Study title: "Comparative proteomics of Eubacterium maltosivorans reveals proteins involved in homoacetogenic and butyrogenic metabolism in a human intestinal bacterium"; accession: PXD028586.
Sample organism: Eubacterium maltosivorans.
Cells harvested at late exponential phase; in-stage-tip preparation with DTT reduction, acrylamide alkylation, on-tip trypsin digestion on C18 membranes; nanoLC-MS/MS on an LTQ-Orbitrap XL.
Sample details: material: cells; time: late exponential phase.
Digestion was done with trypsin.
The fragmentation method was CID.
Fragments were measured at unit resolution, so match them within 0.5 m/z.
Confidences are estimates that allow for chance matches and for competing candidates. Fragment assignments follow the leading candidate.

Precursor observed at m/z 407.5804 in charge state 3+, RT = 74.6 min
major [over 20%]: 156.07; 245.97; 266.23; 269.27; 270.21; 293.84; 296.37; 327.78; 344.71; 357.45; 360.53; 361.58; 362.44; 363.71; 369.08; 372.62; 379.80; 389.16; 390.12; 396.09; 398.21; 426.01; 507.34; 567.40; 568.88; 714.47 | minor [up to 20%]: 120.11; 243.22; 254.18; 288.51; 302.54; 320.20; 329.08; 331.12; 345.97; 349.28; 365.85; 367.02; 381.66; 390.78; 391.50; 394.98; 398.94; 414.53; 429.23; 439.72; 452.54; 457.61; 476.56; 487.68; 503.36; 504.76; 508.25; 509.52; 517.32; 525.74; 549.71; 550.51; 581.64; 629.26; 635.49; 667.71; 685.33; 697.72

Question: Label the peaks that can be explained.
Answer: 120.11 is immonium F | 327.78 is y5++ | 360.53 is y3 | 476.56 is y8++ | 507.34 is y4 | 508.25 is y4 iso1 | 567.40 is b5 | 714.47 is b6

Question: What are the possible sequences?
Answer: RLPLSFFGKR
Match confidence: 95%